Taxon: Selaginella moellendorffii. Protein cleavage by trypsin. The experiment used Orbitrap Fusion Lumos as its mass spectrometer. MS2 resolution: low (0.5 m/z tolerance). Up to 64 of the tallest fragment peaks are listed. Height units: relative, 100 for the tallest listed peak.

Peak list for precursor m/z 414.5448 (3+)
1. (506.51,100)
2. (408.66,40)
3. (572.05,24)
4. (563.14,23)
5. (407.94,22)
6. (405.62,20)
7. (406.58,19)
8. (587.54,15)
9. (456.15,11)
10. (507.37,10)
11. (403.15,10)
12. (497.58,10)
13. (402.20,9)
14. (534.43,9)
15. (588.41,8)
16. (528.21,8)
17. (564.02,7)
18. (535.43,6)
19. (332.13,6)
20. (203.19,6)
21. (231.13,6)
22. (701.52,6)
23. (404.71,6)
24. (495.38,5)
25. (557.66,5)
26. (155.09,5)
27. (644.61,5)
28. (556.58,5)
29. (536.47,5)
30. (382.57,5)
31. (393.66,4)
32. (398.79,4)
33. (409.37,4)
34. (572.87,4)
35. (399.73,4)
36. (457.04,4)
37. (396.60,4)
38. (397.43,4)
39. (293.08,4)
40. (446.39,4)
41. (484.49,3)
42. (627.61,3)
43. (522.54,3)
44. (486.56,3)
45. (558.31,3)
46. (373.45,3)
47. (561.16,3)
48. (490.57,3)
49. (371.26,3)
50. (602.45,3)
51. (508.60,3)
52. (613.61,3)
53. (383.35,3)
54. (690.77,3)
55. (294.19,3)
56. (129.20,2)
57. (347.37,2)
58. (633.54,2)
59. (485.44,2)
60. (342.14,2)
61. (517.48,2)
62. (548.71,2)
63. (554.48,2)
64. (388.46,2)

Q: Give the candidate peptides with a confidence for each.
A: VMTPAEESIHK, strong

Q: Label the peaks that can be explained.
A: 231.13 b2; 332.13 b3; 408.66 parent-H2O+++; 456.15 y8++; 506.51 y9++; 572.05 y10++

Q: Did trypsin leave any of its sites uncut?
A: It has none.